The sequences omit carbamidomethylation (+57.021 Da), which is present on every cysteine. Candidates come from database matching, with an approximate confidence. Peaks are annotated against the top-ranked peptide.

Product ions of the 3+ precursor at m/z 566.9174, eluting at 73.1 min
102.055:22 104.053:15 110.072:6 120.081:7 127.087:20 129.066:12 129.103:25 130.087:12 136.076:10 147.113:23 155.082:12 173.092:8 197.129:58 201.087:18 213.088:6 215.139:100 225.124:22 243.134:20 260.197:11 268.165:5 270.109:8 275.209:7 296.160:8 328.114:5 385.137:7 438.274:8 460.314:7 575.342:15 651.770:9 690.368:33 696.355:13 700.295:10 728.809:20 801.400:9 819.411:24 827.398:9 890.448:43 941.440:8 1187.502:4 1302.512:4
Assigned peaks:
ion	m/z
y1	147.113
y2	275.209
y3	438.274
y5	696.355
y6	827.398
y7	941.440
y9	1187.502
y10++	651.770
y11++	700.295
y12++	728.809
b2	243.134
y1-H2O	129.103
y1-NH3	130.087
b2-H2O	225.124
a1	102.055
a2	215.139
GP-CO internal	127.087
GP internal	155.082
PD internal	213.088
IGP internal	268.165
GPD internal	270.109
PDD internal	328.114
GPDD internal	385.137
Imm-M	104.053
Imm-Y	136.076
First choice: EIGPDDMNMEEYKK
Match confidence: 0.99
Modifications: none
Molecular formula: C71H111N17O27S2
Calculated mass: 1697.7277 Da
Precursor mass error: +1.6 ppm
Share of listed intensity explained: 61%
Protein's organism: Homo sapiens
Precursor neutral mass: 1697.730 Da

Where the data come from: Sample origin: Homo sapiens. Recorded for this sample: material: cell line. Proteolysis was carried out with trypsin. Peptide fragmentation: HCD.